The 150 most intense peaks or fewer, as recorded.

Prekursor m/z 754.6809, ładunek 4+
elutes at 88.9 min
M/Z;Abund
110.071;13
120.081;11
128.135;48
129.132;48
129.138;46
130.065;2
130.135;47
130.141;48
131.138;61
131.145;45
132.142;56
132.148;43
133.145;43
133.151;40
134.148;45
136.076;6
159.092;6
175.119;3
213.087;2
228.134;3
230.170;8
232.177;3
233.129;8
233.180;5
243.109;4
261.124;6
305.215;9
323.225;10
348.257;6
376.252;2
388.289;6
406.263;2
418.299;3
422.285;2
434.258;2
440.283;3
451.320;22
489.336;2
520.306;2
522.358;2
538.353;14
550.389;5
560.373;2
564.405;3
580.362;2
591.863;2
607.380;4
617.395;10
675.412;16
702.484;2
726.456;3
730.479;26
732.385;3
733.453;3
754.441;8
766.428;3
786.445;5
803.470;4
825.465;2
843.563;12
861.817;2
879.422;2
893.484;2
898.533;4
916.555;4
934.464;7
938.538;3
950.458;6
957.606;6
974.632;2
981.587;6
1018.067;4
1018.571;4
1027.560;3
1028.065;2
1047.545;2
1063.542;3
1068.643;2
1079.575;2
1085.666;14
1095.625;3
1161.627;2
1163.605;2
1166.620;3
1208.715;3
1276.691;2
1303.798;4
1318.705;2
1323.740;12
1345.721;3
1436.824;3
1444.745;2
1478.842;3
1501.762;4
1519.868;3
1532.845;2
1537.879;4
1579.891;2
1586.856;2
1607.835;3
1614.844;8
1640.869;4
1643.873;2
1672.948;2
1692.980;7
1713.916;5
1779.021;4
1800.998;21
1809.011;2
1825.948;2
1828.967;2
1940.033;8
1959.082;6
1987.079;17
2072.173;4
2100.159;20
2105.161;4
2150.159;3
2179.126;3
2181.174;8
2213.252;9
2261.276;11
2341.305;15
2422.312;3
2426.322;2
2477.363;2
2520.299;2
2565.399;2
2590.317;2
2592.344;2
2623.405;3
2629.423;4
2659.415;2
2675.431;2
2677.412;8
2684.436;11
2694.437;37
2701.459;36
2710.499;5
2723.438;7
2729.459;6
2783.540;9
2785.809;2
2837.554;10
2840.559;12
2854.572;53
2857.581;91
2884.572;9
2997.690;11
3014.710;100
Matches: no peptide assigned
Neutral mass: 3014.694 Da

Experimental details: Derived from Rattus norvegicus. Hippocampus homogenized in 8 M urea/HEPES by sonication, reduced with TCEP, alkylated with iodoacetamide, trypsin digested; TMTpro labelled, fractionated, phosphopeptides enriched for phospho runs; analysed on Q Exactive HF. Experimental condition: material: hippocampus; time: aged (70 weeks old at start); tmt mix: ethanol gavage and water gavage rats; fraction: 12. The protein sample was treated with trypsin for digestion. The mass spectrometer used for acquisition was Q Exactive HF.